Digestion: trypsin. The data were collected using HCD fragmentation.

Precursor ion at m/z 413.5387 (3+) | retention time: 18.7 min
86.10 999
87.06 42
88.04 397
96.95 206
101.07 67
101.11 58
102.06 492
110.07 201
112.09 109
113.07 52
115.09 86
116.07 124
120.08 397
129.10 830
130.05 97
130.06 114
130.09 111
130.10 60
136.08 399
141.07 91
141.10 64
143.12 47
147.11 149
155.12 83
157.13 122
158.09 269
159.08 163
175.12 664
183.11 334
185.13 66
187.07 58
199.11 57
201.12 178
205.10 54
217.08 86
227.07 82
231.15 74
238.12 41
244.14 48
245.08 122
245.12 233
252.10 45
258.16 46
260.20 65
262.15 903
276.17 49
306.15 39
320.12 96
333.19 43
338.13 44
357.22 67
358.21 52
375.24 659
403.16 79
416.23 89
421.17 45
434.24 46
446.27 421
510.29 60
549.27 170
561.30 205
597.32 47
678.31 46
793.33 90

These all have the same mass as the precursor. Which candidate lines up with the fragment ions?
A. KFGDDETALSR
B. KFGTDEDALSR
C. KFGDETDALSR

Candidate B, KFGTDEDALSR. b and y ions matched to peaks: 7 for A, 11 for B and 9 for C.

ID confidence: 99%
Assigned peaks:
m/z 86.10: imm(L/I)
m/z 262.15: y2
m/z 175.12: y1
m/z 375.24: y3
m/z 102.06: imm(E)
m/z 446.27: y4
m/z 120.08: imm(F)
m/z 88.04: imm(D)
m/z 183.11: LS-H2O internal
m/z 158.09: y1-NH3
m/z 245.12: y2-NH3
m/z 561.30: y5
m/z 201.12: LS internal
m/z 549.27: b5
m/z 159.08: GT internal
m/z 245.08: DE internal
m/z 157.13: AL-CO internal
m/z 112.09: imm(R-NH3)
m/z 141.07: GT-H2O internal
m/z 793.33: b7
m/z 416.23: b4-H2O
m/z 217.08: TD internal
m/z 227.07: DE-H2O internal
m/z 357.22: y3-H2O
m/z 185.13: AL internal
m/z 187.07: DA internal
m/z 101.11: a1
m/z 205.10: FG internal
m/z 358.21: y3-NH3
m/z 276.17: b2
m/z 244.14: y2-H2O
m/z 258.16: b2-H2O
m/z 434.24: b4
m/z 678.31: b6
m/z 421.17: FGTD internal
m/z 333.19: b3
m/z 306.15: FGT internal